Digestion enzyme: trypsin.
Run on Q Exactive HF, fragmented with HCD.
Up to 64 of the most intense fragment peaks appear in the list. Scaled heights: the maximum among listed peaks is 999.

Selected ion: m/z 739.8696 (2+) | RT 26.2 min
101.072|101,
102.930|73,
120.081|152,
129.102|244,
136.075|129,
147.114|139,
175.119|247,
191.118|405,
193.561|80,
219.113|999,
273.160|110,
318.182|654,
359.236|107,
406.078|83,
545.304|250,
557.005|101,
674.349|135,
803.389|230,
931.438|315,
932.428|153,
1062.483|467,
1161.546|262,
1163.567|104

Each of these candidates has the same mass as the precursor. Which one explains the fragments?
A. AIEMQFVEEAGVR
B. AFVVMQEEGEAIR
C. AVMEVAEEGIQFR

AFVVMQEEGEAIR, option B. Totals of matched b and y ions: 1 for A, 10 for B and 1 for C.

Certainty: 99%
Assignments:
m/z 219.113: b2
m/z 318.182: b3
m/z 1062.483: y9
m/z 191.118: a2
m/z 931.438: y8
m/z 1161.546: y10
m/z 545.304: y5
m/z 175.119: y1
m/z 803.389: y7
m/z 120.081: imm(F)
m/z 674.349: y6
m/z 359.236: y3
m/z 101.072: imm(Q)